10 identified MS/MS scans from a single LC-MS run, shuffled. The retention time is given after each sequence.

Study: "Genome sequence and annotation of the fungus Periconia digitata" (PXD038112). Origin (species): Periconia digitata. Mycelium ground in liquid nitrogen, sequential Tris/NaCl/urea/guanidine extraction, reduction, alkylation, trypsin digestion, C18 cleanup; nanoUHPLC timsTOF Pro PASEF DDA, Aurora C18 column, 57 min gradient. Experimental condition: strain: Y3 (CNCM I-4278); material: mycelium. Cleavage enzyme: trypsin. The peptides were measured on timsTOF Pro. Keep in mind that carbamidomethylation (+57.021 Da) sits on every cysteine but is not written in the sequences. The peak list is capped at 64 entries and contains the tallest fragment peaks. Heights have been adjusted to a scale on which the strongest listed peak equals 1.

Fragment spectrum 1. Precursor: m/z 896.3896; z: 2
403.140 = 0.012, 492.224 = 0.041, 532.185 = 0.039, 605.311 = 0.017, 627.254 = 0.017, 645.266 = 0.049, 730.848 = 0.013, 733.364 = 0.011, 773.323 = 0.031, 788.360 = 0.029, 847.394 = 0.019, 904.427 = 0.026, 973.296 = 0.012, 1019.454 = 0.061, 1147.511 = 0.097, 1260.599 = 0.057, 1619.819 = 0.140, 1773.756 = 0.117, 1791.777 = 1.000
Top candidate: SEDAELQDGNQITEDK, secure
Peak assignments:
- 403.14: b4
- 492.22: y4
- 532.19: b5
- 605.31: y5
- 627.25: b6-H2O
- 645.27: b6
- 730.85: y13^2
- 733.36: y6
- 773.32: b7
- 788.36: y14^2
- 904.43: y8
- 1019.45: y9
- 1147.51: y10
- 1260.60: y11
- 1791.78: prec
tR = 16.9 min

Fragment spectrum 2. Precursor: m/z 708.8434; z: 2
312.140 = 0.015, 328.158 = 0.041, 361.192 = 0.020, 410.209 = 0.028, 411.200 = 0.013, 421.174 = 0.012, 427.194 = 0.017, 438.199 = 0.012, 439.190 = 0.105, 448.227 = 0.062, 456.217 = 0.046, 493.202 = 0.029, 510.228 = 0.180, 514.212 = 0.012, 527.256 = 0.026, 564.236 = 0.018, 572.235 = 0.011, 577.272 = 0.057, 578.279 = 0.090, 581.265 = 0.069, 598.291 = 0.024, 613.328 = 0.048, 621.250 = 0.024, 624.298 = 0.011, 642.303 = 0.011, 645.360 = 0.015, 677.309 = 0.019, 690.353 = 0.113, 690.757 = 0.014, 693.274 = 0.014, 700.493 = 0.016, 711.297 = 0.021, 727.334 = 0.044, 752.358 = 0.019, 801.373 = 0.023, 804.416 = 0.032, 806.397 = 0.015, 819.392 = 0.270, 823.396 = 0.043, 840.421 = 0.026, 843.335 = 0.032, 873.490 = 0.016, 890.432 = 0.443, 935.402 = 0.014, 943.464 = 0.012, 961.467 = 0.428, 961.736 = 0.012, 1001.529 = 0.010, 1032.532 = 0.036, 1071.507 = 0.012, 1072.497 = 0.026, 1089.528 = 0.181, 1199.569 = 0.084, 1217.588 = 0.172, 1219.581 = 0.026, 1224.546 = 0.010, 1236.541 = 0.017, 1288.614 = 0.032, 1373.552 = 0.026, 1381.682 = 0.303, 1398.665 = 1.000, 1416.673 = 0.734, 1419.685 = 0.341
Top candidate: QAQQAAEIESWR, secure
Peak assignments:
- 328.16: b3
- 361.19: y2
- 410.21: y6^2
- 438.20: b4-H2O
- 439.19: b4-NH3
- 448.23: y3
- 456.22: b4
- 510.23: b5-NH3
- 527.26: b5
- 577.27: y4
- 581.27: b6-NH3
- 598.29: b6
- 690.35: y5
- 727.33: b7
- 801.37: y6-H2O
- 819.39: y6
- 823.40: b8-NH3
- 840.42: b8
- 890.43: y7
- 943.46: y8-H2O
- 961.47: y8
- 1071.51: y9-H2O
- 1072.50: y9-NH3
- 1089.53: y9
- 1199.57: y10-H2O
- 1217.59: y10
- 1224.55: b11-H2O
- 1288.61: y11
- 1416.67: prec
tR = 19.9 min

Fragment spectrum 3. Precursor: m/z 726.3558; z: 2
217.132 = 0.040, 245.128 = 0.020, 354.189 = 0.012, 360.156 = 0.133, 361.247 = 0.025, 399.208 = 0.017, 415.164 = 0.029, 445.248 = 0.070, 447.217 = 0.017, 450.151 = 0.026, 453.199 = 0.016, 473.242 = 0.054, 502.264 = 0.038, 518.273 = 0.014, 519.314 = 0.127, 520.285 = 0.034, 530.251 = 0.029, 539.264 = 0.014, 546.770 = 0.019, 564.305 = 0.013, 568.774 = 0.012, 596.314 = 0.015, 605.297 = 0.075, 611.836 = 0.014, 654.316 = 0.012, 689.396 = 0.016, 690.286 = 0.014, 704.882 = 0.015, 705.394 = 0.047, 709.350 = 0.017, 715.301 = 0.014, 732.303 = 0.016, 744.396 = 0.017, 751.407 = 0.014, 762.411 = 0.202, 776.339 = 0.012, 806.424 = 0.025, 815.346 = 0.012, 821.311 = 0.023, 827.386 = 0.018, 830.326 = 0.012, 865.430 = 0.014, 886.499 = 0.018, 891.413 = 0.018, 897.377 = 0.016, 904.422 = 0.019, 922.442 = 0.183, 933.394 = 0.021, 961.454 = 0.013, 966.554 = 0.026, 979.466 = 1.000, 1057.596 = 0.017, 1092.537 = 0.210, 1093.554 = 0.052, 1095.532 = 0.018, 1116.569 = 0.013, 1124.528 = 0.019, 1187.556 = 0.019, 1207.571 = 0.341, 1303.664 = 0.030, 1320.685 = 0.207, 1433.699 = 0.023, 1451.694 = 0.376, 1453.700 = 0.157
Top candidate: MLDIGCGWGTLTK, secure
Peak assignments:
- 245.13: b2
- 360.16: b3
- 361.25: y3
- 445.25: a4
- 473.24: b4
- 519.31: y5
- 546.77: y10^2
- 690.29: b6
- 705.39: y6
- 744.40: y7-H2O
- 762.41: y7
- 904.42: y8-H2O
- 922.44: y8
- 933.39: b8
- 961.45: y9-H2O
- 979.47: y9
- 1092.54: y10
- 1207.57: y11
- 1320.69: y12
- 1451.69: prec
tR = 34.3 min

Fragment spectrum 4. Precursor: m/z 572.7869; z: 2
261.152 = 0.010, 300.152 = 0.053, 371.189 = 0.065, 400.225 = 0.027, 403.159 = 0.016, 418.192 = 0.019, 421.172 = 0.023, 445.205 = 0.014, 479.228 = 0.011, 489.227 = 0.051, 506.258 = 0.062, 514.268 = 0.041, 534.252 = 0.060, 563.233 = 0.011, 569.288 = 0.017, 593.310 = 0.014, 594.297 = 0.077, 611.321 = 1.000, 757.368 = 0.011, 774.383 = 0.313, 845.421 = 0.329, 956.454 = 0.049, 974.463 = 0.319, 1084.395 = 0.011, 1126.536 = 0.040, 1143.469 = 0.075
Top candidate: GIEAYPNGPAR, secure
Peak assignments:
- 300.15: b3
- 371.19: b4
- 400.23: y4
- 506.26: a5
- 514.27: y5
- 534.25: b5
- 594.30: y6-NH3
- 611.32: y6
- 774.38: y7
- 845.42: y8
- 956.45: y9-H2O
- 974.46: y9
tR = 13.9 min

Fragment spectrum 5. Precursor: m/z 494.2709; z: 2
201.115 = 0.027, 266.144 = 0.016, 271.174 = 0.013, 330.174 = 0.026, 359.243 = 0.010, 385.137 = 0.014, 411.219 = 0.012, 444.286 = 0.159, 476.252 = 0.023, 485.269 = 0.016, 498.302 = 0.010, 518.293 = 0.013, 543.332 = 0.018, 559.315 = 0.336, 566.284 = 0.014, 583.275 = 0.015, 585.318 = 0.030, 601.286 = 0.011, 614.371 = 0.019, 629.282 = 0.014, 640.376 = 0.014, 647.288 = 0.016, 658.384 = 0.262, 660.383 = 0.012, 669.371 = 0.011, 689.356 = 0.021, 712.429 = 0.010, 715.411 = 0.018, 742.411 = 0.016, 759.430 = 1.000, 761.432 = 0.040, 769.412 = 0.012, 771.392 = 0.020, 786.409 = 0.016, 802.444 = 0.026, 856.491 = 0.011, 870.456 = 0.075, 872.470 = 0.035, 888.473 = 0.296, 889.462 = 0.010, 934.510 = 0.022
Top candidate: VETVDGVLR, secure
Peak assignments:
- 271.17: y2-NH3
- 411.22: b4-H2O
- 444.29: y4
- 485.27: prec-H2O^2
- 559.32: y5
- 640.38: y6-H2O
- 658.38: y6
- 742.41: y7-NH3
- 759.43: y7
- 870.46: y8-H2O
- 888.47: y8
tR = 19.6 min

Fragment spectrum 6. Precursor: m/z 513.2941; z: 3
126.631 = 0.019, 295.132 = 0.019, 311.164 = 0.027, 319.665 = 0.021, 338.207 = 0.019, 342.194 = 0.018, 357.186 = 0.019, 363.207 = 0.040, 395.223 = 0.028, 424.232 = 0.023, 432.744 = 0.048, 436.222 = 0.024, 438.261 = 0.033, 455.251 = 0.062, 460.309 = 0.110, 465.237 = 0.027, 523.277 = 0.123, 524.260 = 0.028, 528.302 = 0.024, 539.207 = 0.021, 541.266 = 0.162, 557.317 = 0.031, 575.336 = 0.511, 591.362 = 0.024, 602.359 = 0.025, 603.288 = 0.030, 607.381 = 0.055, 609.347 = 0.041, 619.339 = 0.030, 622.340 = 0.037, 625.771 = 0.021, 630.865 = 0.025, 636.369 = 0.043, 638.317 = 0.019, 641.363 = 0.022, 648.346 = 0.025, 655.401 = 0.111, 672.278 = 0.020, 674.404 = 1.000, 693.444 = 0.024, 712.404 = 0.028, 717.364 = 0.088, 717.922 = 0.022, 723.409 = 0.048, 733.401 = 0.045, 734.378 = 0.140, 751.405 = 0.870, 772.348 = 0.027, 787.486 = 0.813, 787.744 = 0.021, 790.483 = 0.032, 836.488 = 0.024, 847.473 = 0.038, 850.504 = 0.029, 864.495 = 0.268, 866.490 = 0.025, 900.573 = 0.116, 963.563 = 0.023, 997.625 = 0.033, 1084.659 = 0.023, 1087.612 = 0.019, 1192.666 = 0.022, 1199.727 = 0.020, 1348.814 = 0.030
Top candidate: NNKPSPLLVDLLSK, secure
Peak assignments:
- 319.67: b6^2
- 357.19: b3
- 424.23: b8-NH3^2
- 432.74: b8^2
- 436.22: b4-H2O
- 460.31: y4
- 541.27: b5
- 557.32: y5-H2O
- 575.34: y5
- 591.36: y11^2
- 607.38: PSPLLV internal
- 638.32: b6
- 655.40: y12^2
- 674.40: y6
- 723.41: a7
- 733.40: b7-H2O
- 734.38: b7-NH3
- 751.41: b7
- 787.49: y7
- 836.49: a8
- 847.47: b8-NH3
- 864.50: b8
- 900.57: y8
- 963.56: b9
- 997.63: y9
- 1084.66: y10
tR = 32.5 min

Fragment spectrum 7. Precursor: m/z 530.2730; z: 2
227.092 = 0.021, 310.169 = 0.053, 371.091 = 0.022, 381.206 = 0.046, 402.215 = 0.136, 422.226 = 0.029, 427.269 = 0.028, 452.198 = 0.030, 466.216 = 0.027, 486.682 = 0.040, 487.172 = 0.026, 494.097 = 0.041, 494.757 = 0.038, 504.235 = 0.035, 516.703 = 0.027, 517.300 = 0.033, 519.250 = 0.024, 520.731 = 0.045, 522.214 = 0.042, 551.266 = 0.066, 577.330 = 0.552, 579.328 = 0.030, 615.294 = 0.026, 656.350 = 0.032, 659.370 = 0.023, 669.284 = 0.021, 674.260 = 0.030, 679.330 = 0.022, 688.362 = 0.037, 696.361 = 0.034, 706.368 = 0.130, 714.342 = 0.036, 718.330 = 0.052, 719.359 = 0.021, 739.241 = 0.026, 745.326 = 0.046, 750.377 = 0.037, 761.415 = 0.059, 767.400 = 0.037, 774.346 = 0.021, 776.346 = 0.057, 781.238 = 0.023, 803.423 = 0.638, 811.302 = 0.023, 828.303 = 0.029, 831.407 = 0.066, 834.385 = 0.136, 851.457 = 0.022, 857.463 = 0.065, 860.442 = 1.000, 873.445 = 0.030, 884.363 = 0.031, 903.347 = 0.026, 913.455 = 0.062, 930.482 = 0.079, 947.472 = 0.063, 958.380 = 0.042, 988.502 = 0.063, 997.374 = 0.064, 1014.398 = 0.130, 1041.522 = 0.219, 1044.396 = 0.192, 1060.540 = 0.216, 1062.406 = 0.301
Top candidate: AGAGPEPVAYK, secure
Peak assignments:
- 310.17: y2
- 381.21: y3
- 402.22: y7^2
- 494.76: y10^2
- 577.33: y5
- 679.33: b8
- 688.36: y6-H2O
- 706.37: y6
- 750.38: b9
- 803.42: y7
- 860.44: y8
- 913.46: b10
- 988.50: y10
tR = 12.0 min

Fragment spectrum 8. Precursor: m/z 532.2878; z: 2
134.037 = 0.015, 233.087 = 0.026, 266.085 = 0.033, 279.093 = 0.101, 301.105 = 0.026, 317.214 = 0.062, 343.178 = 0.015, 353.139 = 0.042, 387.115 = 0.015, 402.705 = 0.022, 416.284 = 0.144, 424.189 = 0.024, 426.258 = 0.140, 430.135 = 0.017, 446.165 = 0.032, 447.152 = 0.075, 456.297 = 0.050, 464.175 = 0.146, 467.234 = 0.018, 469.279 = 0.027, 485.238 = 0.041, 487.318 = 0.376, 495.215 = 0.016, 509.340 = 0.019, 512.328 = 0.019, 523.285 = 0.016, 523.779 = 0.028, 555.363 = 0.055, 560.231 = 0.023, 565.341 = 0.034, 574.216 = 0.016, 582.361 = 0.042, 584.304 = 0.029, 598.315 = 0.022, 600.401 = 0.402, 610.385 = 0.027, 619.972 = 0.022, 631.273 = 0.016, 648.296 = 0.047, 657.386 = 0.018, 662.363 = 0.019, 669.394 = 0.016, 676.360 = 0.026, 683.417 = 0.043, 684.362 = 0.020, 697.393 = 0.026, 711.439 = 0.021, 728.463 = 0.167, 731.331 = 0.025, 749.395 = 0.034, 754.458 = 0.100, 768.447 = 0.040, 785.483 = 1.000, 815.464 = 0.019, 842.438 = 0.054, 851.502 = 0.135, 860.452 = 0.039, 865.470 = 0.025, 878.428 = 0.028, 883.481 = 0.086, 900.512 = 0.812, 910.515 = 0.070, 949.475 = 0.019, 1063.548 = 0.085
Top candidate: YDGQIAVLGK, secure
Peak assignments:
- 279.09: b2
- 317.21: y3
- 416.28: y4
- 446.17: b4-H2O
- 447.15: b4-NH3
- 464.18: b4
- 487.32: y5
- 523.29: prec-H2O^2
- 523.78: prec-NH3^2
- 560.23: b5-NH3
- 600.40: y6
- 631.27: b6-NH3
- 648.30: b6
- 711.44: y7-NH3
- 728.46: y7
- 768.45: y8-NH3
- 785.48: y8
- 842.44: b8-H2O
- 860.45: b8
- 883.48: y9-NH3
- 900.51: y9
tR = 22.6 min

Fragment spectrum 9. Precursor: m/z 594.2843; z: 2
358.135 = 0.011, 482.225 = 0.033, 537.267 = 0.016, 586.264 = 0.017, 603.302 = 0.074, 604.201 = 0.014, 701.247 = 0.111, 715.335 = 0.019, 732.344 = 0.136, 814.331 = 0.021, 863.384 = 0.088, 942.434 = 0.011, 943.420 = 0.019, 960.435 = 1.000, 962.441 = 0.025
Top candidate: NIPMEGGNDIK, secure
Peak assignments:
- 537.27: y10^2
- 603.30: y6
- 732.34: y7
- 863.38: y8
- 960.44: y9
tR = 16.9 min

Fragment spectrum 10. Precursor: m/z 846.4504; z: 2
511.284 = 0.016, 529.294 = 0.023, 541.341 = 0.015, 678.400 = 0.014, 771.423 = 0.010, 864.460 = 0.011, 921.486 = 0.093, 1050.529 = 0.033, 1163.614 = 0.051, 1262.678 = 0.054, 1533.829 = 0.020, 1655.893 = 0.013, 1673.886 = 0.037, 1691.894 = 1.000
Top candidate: GTTGLVLEGGEHPGVLR, secure
Peak assignments:
- 511.28: b6-H2O
- 529.29: b6
- 541.34: y5
- 678.40: y6
- 771.42: b8
- 864.46: y8
- 921.49: y9
- 1050.53: y10
- 1163.61: y11
- 1262.68: y12
- 1533.83: y15
- 1691.89: prec
tR = 24.3 min